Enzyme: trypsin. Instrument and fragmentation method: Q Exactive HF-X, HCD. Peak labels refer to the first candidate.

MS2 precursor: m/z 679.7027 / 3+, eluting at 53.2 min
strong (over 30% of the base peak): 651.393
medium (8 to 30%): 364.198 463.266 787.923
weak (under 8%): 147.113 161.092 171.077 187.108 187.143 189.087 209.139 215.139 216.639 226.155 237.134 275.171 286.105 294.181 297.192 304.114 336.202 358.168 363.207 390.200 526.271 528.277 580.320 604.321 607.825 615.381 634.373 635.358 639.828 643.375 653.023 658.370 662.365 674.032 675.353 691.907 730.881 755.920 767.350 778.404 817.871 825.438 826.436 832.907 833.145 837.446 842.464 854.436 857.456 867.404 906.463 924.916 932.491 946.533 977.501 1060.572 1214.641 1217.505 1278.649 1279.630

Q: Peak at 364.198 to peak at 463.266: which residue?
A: For a gap of 99.068, the match is valine (V), with residue mass 99.068.

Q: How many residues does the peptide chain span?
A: The peptide has 19 residues.

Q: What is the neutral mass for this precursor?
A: 2036.086 Da, which is the difference m/z − 1.00728 multiplied by 3.

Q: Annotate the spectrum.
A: 147.11 = y1, 275.17 = y3, 390.20 = y4, 778.40 = y7, 906.46 = y8, 977.50 = y9, 1278.65 = y12, 639.83 = y12++, 675.35 = y13++, 787.92 = y15++, 837.45 = y16++, 604.32 = y17+++, 364.20 = b3, 463.27 = b4, 1060.57 = y10-CH4SO, 607.83 = y12-CH4SO++, 730.88 = y14-NH3++, 755.92 = y15-CH4SO++, 336.20 = a3, 658.37 = precursor-CH4SO+++, 674.03 = precursor-NH3+++, 297.19 = int(PKA)

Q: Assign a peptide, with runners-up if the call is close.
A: (+42.01)-ALHVPKAPGFAQM(+15.99)LKDGAK (confidence 0.99)